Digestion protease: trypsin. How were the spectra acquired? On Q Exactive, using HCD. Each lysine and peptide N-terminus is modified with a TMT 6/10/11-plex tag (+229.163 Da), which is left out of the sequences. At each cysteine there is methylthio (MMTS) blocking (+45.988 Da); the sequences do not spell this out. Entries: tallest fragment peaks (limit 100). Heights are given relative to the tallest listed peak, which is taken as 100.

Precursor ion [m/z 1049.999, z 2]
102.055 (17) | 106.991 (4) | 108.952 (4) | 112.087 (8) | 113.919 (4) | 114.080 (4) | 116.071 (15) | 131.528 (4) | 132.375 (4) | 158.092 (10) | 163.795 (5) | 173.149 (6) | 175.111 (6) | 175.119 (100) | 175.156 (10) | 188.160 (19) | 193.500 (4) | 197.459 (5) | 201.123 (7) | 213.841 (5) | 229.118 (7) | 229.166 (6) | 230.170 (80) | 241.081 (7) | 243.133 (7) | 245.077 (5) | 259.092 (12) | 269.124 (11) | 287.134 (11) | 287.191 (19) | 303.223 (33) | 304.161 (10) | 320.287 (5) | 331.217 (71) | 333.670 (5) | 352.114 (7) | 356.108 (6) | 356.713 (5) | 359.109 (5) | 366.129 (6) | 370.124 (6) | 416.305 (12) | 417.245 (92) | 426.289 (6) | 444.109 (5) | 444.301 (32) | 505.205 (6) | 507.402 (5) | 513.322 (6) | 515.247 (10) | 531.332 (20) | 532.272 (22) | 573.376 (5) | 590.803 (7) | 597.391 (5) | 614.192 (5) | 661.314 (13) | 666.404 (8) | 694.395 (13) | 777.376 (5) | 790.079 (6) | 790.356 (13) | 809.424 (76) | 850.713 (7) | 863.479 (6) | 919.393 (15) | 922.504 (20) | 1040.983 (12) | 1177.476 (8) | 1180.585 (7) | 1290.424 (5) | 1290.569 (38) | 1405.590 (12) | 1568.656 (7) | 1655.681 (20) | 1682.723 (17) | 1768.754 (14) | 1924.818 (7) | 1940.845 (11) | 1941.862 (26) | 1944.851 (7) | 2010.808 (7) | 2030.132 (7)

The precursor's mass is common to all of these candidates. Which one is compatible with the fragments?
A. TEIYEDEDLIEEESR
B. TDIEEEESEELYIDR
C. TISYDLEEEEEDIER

Candidate C. Matched b and y ions per candidate: 3 for A, 3 for B and 21 for C.

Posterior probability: 99%
Fragment assignments: {"175.119": "y1", "417.245": "y3", "230.170": "intact tag", "809.424": "b5", "331.217": "b1", "1290.569": "y10", "303.223": "a1", "444.301": "b2", "532.272": "y4", "922.504": "b6", "1655.681": "y13", "531.332": "b3", "102.055": "immonium E", "1682.723": "b12", "919.393": "y7", "1768.754": "y14", "694.395": "b4", "790.356": "y6", "661.314": "y5", "416.305": "a2", "259.092": "int(EE)", "1040.983": "p-H2O²⁺", "1405.590": "y11", "287.134": "y2-NH3", "304.161": "y2", "158.092": "y1-NH3", "515.247": "y4-NH3", "666.404": "a4", "1177.476": "y9", "112.087": "immonium R-NH3", "243.133": "int(LE)", "229.118": "int(DL)", "1568.656": "y12", "241.081": "int(EE-H2O)", "201.123": "int(IS)", "1180.585": "b8", "366.129": "int(SYD)", "426.289": "b2-H2O", "513.322": "b3-H2O", "245.077": "int(ED)"}